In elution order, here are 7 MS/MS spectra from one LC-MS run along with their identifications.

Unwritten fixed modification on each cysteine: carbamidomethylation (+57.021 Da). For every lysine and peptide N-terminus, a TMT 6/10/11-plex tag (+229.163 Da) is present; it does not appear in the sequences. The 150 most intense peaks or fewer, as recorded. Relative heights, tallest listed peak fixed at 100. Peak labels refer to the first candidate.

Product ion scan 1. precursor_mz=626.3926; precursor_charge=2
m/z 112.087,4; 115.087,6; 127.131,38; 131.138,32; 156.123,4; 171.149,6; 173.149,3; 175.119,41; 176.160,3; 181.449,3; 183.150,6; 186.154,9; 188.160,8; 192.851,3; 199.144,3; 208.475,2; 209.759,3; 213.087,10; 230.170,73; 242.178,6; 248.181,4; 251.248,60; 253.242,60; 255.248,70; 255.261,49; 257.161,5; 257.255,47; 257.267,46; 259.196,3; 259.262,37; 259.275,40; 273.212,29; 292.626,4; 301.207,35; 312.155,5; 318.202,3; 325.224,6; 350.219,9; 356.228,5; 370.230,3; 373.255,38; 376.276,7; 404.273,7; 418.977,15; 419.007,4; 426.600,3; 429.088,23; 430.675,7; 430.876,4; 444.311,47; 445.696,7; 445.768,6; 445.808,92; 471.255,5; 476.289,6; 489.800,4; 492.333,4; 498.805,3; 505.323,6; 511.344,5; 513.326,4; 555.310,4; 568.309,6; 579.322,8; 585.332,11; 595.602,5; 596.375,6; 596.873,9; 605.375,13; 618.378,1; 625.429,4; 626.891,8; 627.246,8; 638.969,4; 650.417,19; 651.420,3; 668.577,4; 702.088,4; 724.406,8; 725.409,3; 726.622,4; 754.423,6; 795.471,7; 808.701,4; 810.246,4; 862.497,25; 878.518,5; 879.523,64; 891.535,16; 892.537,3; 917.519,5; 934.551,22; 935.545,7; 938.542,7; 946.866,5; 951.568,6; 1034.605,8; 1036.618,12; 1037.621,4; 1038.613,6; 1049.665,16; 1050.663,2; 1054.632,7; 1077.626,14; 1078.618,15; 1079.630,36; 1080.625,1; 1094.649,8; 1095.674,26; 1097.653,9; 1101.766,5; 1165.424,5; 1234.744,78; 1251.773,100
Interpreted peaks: 175.119 = y1; 373.255 = y3; 585.332 = y5; 951.568 = y8; 476.289 = y8++; 301.207 = b1; 511.344 = b3; 879.523 = b6; 489.800 = b7++; 257.161 = y2-NH3; 356.228 = y3-NH3; 471.255 = y4-NH3; 568.309 = y5-NH3; 724.406 = y6-NH3; 934.551 = y8-NH3; 650.417 = b4-NH3; 325.224 = b4-H2O++; 862.497 = b6-NH3; 273.212 = a1; 1251.773 = prec; 312.155 = PDV internal; 579.322 = PIRPD internal; 112.087 = R-NH3 immonium; 230.170 = intact tag; 127.131 = reporter; 131.138 = reporter; 651.420 = b4-NH3 13C; 725.409 = y6-NH3 13C
Best candidate: APIRPDVVR
Est. probability: 0.95
Competing matches: none
Molecular formula: C53[13C]4H99N16[15N]O14
Theoretical neutral mass: 1250.7662 Da
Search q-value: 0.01

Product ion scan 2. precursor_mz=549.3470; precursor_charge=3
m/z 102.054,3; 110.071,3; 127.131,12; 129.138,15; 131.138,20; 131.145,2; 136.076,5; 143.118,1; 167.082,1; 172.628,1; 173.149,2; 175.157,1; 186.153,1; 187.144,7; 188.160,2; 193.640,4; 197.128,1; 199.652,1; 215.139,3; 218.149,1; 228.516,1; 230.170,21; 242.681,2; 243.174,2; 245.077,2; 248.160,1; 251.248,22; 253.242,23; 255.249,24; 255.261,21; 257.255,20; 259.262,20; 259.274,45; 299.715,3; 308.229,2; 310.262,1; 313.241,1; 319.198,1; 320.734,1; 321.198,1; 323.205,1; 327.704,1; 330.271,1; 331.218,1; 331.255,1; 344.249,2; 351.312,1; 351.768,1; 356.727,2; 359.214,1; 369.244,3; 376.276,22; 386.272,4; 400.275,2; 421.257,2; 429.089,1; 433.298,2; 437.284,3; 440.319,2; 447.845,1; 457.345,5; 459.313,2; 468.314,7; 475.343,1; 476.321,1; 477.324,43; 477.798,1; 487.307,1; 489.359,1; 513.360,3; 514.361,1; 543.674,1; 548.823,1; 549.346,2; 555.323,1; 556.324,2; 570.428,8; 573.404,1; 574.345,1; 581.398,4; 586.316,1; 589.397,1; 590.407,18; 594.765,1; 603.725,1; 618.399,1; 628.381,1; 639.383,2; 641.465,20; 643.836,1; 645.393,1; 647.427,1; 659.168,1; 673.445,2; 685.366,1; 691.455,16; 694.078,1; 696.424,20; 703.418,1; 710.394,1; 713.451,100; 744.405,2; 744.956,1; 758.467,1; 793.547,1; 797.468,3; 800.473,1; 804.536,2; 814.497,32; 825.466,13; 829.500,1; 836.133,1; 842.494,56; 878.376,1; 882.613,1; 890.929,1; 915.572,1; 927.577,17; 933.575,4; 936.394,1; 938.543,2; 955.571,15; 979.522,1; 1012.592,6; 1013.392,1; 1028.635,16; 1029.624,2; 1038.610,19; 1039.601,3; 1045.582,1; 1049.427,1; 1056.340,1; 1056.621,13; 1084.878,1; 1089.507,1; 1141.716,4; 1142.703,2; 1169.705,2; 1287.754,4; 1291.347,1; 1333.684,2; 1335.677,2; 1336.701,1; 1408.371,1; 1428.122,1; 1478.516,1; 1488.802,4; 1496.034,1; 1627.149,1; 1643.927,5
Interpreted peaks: 376.276 = y1; 477.324 = y2; 590.407 = y3; 691.455 = y4; 804.536 = y5; 933.575 = y6; 386.272 = b1; 193.640 = b1++; 243.174 = b2++; 299.715 = b3++; 713.451 = b4; 842.494 = b5; 955.571 = b6; 1056.621 = b7; 1169.705 = b8; 459.313 = y2-H2O; 673.445 = y4-H2O; 915.572 = y6-H2O; 468.314 = b2-NH3; 581.398 = b3-NH3; 696.424 = b4-NH3; 825.466 = b5-NH3; 938.543 = b6-NH3; 1038.610 = b7-H2O; 1039.601 = b7-NH3; 457.345 = a2; 570.428 = a3; 814.497 = a5; 927.577 = a6; 1028.635 = a7; 1141.716 = a8; 543.674 = prec-NH3+++; 549.346 = prec+++; 187.144 = LT-CO internal; 197.128 = LT-H2O internal; 215.139 = LT internal; 245.077 = DE internal; 102.054 = E immonium; 230.170 = intact tag; 127.131 = reporter; 129.138 = reporter; 131.138 = reporter; 131.145 = reporter
Best candidate: RVLDELTLTK
Est. probability: 0.99
Competing matches: none
Molecular formula: C68[13C]8H134N16[15N]2O21
Theoretical neutral mass: 1645.0180 Da
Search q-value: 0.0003
Organism: Homo sapiens

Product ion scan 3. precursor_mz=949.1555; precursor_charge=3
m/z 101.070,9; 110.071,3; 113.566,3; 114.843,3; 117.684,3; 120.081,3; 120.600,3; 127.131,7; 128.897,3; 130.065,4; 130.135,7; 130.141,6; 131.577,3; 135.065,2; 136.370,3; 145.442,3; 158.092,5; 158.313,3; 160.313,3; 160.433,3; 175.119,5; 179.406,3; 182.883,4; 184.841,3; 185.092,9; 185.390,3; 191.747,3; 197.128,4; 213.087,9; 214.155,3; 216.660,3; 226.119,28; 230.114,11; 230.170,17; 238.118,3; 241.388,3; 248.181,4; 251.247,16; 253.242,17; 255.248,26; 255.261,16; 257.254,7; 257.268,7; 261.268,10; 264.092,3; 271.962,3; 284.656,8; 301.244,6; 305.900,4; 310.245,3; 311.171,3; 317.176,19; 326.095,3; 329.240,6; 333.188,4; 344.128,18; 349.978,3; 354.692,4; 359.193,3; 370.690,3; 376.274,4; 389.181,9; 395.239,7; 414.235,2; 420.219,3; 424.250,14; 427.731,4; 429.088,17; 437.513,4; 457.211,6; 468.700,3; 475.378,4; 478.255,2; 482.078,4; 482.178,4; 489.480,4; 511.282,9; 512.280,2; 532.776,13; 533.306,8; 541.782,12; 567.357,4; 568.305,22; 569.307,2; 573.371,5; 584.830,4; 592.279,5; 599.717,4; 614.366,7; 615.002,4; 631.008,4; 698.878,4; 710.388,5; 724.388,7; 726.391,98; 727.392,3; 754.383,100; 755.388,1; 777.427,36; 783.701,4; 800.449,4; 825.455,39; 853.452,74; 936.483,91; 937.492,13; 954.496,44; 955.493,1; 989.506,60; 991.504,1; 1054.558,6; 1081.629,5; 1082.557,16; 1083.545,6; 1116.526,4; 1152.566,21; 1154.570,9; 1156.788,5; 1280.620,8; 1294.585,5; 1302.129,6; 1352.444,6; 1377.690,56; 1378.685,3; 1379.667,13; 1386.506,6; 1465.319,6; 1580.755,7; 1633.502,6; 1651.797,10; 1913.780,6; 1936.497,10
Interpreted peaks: 175.119 = y1; 131.577 = y2++; 333.188 = y3; 420.219 = y4; 533.306 = y5; 777.427 = y7; 989.506 = y9; 1152.566 = y10; 1280.620 = y11; 1377.690 = y12; 424.250 = b2; 511.282 = b3; 568.305 = b4; 284.656 = b4++; 754.383 = b5; 853.452 = b6; 954.496 = b7; 1082.557 = b8; 541.782 = b8++; 158.092 = y1-NH3; 936.483 = b7-H2O; 532.776 = b8-H2O++; 726.391 = a5; 825.455 = a6; 1054.558 = a8; 185.092 = PD-CO internal; 213.087 = PD internal; 226.119 = PQ internal; 230.114 = TQ internal; 344.128 = PDM internal; 359.193 = LSAS internal; 389.181 = PQY internal; 414.235 = TQIA internal; 457.211 = PDMI internal; 101.070 = Q immonium; 110.071 = H immonium; 230.170 = intact tag; 127.131 = reporter; 130.135 = reporter; 130.141 = reporter; 569.307 = b4 13C; 727.392 = a5 13C; 755.388 = b5 13C; 937.492 = b7-H2O 13C; 955.493 = b7 13C; 1378.685 = y12 13C
Best candidate: GHSGWVTQIATTPQYPDMILSASR
Est. probability: 0.99
Competing matches: none
Molecular formula: C123[13C]4H198N33[15N]O38S
Theoretical neutral mass: 2844.4432 Da
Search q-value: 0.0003
Organism: Cyprinodon variegatus

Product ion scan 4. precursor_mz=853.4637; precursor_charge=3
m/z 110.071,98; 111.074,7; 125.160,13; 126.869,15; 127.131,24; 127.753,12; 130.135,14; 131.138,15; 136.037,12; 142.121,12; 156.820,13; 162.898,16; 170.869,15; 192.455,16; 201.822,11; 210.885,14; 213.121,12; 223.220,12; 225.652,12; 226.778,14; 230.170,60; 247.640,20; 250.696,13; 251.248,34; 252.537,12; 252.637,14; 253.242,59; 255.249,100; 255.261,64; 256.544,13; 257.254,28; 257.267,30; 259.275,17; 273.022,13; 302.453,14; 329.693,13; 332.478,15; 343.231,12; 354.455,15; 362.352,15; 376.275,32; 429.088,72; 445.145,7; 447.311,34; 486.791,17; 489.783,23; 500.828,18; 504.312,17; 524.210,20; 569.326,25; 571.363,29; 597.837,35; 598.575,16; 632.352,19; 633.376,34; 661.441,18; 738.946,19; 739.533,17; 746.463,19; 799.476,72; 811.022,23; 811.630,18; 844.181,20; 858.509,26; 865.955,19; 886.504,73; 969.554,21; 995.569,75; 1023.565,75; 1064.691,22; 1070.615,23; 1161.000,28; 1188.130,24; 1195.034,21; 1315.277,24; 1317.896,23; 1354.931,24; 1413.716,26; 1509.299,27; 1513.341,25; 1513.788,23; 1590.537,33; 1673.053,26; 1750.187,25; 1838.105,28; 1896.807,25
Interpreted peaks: 376.275 = y1; 447.311 = y2; 633.376 = y4; 746.463 = y5; 571.363 = b3; 799.476 = b5; 886.504 = b6; 1023.565 = b7; 858.509 = a6; 995.569 = a7; 110.071 = H immonium; 230.170 = intact tag; 127.131 = reporter; 130.135 = reporter; 131.138 = reporter; 111.074 = H immonium 13C
Best candidate: IVEIDSHIGCAMSGLIADAK
Est. probability: 0.90
Competing matches: none
Molecular formula: C105[13C]8H190N26[15N]2O34S2
Theoretical neutral mass: 2557.3650 Da
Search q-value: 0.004
Organism: Cyprinodon variegatus

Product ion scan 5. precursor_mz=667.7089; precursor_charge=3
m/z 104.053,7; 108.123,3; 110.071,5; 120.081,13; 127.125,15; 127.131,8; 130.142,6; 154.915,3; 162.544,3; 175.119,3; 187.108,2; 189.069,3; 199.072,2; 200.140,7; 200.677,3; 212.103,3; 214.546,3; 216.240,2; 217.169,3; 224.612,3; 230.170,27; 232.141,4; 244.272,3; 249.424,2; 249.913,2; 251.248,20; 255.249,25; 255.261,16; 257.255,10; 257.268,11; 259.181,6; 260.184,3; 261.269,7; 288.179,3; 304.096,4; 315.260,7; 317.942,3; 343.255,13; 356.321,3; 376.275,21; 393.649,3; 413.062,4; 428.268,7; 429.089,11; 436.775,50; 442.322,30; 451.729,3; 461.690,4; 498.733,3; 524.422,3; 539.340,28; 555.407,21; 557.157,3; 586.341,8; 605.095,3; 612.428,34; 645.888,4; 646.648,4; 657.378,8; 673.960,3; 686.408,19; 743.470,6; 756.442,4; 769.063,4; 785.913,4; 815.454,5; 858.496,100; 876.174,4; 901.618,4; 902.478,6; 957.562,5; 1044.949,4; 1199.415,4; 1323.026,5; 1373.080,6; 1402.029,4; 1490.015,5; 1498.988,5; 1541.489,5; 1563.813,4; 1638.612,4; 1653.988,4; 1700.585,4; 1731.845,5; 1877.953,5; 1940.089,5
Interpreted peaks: 376.275 = y1; 539.340 = y2; 686.408 = y3; 815.454 = y4; 902.478 = y5; 343.255 = b1; 442.322 = b2; 555.407 = b3; 612.428 = b4; 743.470 = b5; 858.496 = b6; 957.562 = b7; 315.260 = a1; 189.069 = GM internal; 304.096 = GMD internal; 104.053 = M immonium; 120.081 = F immonium; 230.170 = intact tag; 127.125 = reporter; 127.131 = reporter; 130.142 = reporter
Best candidate: IVIGMDVAASEFYK
Est. probability: 0.99
Competing matches: none
Molecular formula: C87[13C]8H151N17[15N]2O25S
Theoretical neutral mass: 2000.1058 Da
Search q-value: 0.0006

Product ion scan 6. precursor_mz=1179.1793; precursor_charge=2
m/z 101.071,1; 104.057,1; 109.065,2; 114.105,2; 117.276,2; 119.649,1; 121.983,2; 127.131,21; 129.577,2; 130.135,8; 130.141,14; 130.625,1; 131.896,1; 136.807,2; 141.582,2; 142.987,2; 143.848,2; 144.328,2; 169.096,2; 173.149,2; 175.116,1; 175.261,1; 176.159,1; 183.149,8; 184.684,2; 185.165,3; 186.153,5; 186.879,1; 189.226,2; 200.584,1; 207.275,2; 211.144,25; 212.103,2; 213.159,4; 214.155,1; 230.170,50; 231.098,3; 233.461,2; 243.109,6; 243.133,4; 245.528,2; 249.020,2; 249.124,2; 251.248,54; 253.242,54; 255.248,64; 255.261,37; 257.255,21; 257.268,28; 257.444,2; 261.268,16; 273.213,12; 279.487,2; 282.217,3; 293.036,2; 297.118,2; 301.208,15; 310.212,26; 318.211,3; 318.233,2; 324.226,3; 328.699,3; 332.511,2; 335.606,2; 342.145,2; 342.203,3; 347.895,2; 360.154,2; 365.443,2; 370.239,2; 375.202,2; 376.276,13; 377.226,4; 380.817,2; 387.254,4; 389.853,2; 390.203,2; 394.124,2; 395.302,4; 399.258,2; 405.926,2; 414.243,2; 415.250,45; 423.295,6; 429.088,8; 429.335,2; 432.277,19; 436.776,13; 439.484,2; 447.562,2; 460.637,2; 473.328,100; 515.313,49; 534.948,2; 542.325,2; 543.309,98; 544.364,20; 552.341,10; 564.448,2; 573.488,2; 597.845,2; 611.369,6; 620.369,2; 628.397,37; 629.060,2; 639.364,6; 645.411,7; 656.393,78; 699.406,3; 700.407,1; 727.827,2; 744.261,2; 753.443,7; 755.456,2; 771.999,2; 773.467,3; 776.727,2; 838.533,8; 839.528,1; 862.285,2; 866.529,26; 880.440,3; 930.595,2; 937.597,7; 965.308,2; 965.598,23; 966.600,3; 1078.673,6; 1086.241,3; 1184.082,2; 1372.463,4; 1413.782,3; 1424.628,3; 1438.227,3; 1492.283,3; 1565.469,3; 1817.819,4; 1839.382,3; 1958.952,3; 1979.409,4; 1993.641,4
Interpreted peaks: 376.276 = y1; 473.328 = y2; 544.364 = y3; 645.411 = y4; 773.467 = y5; 301.208 = b1; 415.250 = b2; 543.309 = b3; 656.393 = b4; 753.443 = b5; 866.529 = b6; 965.598 = b7; 1078.673 = b8; 755.456 = y5-H2O; 639.364 = b4-NH3; 273.213 = a1; 387.254 = a2; 515.313 = a3; 628.397 = a4; 838.533 = a6; 937.597 = a7; 169.096 = AP internal; 183.149 = LP-CO internal; 185.165 = LV-CO internal; 211.144 = LP internal; 213.159 = LV internal; 231.098 = TE internal; 243.109 = NQ internal; 243.133 = IE internal; 249.124 = FT internal; 310.212 = PLV internal; 324.226 = LPL internal; 342.203 = VIE internal; 390.203 = IEF internal; 423.295 = LPLV internal; 552.341 = PLVIE internal; 699.406 = PLVIEF internal; 101.071 = Q immonium; 230.170 = intact tag; 127.131 = reporter; 130.135 = reporter; 130.141 = reporter; 700.407 = PLVIEF internal 13C; 966.600 = b7 13C
Best candidate: ANQLPLVIEFTEQTAPK
Est. probability: 0.99
Competing matches: none
Molecular formula: C102[13C]8H179N23[15N]2O31
Theoretical neutral mass: 2356.3408 Da
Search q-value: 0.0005
Organism: Cyprinodon variegatus

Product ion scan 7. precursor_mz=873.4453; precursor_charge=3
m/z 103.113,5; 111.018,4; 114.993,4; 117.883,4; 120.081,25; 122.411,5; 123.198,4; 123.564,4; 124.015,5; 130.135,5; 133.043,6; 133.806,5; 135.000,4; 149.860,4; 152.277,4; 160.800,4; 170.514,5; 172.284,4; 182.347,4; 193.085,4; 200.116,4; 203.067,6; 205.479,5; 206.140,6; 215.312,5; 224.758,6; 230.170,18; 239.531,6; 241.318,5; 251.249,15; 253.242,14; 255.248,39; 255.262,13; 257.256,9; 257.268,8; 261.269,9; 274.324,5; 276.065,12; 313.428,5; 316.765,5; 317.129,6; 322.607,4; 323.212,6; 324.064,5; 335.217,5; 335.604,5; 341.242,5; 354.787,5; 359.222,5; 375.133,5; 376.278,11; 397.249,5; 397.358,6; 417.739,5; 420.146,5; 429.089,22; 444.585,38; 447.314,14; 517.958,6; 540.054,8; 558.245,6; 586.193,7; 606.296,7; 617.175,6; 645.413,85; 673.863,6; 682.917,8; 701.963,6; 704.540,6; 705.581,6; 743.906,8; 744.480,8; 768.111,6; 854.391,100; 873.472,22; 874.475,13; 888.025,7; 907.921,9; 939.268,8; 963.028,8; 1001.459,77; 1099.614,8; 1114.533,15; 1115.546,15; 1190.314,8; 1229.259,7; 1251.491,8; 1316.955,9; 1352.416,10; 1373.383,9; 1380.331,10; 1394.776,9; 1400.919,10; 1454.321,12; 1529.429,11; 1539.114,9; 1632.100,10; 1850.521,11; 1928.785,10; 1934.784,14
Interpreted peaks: 376.278 = y1; 447.314 = y2; 645.413 = y4; 323.212 = y4++; 744.480 = y5; 854.391 = b6; 1001.459 = b7; 1114.533 = b8; 743.906 = y12-H2O++; 375.133 = DVC internal; 120.081 = F immonium; 133.043 = C(cam) immonium; 230.170 = intact tag; 130.135 = reporter
Best candidate: MSSFGDFIALSDVCDVPTAK
Est. probability: 0.90
Competing matches: none
Molecular formula: C110[13C]8H186N24[15N]2O36S2
Theoretical neutral mass: 2617.3174 Da
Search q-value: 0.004

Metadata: The analysed material came from Cyprinodon variegatus. Sample conditions: run type: fraction series; material: liver; sex: male; TMT mix: 5 ethinyl estradiol 100 ng/L pools and 5 solvent control (DMSO) pools; time: 7 days exposure. The proteins underwent trypsin digestion. These spectra were measured on LTQ Orbitrap Elite.